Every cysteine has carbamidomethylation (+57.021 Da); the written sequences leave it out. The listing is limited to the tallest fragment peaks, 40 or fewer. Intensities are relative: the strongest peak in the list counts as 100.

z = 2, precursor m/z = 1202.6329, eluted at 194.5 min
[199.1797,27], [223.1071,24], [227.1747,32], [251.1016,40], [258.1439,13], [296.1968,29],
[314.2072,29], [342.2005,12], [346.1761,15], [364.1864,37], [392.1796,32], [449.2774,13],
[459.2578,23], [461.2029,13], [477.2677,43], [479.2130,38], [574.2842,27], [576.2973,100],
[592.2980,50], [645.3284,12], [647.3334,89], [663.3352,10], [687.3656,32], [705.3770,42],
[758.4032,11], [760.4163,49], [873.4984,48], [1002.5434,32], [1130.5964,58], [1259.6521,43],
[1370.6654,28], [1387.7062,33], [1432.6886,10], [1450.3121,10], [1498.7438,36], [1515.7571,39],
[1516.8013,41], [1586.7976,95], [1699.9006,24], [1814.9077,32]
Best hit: ILSYLDIAQQEGAELLAGGSVEK
Confidence: firm, 99%
Modifications: none | Calculated mass: 2403.2533 Da | Intensity explained: 87% | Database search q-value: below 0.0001 | Measured neutral mass: 2403.251 Da | Stretches of unproven order: G12-A13, G18-K23
Assignments: 576.2973 y6+; 647.3334 y7+; 760.4163 y8+; 873.4984 y9+; 1002.5434 y10+; 1130.5964 y12+; 1259.6521 y13+; 1387.7062 y14+; 1515.7571 y15+; 1586.7976 y16+; 1699.9006 y17+; 1814.9077 y18+; 227.1747 b2+; 314.2072 b3+; 477.2677 b4+; 705.3770 b6+; 258.1439 y2-H2O+; 1370.6654 y14-NH3+; 1498.7438 y15-NH3+; 296.1968 b3-H2O+; 459.2578 b4-H2O+; 687.3656 b6-H2O+; 199.1797 a2+; 449.2774 a4+; 223.1071 int(SY-CO); 251.1016 int(SY); 342.2005 int(LDI); 346.1761 int(LSY-H2O); 364.1864 int(LSY); 392.1796 int(YLD); 479.2130 int(SYLD)

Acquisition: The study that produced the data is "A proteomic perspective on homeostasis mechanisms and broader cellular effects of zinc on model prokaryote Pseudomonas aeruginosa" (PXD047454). The sample was obtained from Pseudomonas aeruginosa PAO1. The sample: material: cells; medium: M9 minimal medium; time: 16 h (mid-log phase). Proteins were proteolysed with trypsin. Note that the instrument was Q Exactive.